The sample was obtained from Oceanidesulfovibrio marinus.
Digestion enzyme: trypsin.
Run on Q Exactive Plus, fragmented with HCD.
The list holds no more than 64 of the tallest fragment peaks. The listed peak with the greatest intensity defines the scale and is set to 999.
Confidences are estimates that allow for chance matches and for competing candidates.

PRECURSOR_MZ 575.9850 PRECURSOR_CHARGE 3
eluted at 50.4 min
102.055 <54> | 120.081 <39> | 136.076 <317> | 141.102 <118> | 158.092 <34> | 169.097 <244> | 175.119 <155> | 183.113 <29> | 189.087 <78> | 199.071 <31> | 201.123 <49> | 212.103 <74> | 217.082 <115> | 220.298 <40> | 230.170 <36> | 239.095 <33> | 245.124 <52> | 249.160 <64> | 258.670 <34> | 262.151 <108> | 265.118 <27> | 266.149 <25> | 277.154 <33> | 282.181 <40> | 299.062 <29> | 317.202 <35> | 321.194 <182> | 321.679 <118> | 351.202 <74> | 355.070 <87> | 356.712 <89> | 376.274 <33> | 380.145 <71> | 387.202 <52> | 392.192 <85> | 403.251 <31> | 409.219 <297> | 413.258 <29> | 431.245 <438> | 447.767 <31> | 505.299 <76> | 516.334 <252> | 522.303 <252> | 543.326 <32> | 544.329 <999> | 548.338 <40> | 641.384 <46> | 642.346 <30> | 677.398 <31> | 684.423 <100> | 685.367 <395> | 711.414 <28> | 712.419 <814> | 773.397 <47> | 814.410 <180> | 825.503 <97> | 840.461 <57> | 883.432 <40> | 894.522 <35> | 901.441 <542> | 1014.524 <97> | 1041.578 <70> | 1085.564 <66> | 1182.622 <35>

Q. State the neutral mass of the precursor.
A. 1724.933 Da, where the mass equals 3 times (m/z − 1.00728).

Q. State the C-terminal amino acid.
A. Arginine (R).

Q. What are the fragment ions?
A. 175.119 [y1], 262.151 [y2], 409.219 [y3], 522.303 [y4], 685.367 [y5], 814.410 [y6], 901.441 [y7], 1014.524 [y8], 1085.564 [y9], 1182.622 [y10], 317.202 [b1], 431.245 [b2], 544.329 [b3], 641.384 [b4], 712.419 [b5], 825.503 [b6], 1041.578 [b8], 158.092 [y1-17], 245.124 [y2-17], 392.192 [y3-17], 883.432 [y7-18], 894.522 [b7-18], 403.251 [a2], 516.334 [a3], 684.423 [a5], 141.102 [internal PA-28], 169.097 [internal PA], 183.113 [internal IS-18], 189.087 [internal SE-28], 199.071 [internal SE-18], 201.123 [internal IS], 217.082 [internal SE], 249.160 [internal YI-28], 277.154 [internal YI], 282.181 [internal IPA], 380.145 [internal SEY], 102.055 [Imm-E], 120.081 [Imm-F], 136.076 [Imm-Y], 230.170 [whole tag]

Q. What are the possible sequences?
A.
- (+229.16)-SNIPAISEYIFSR: 99%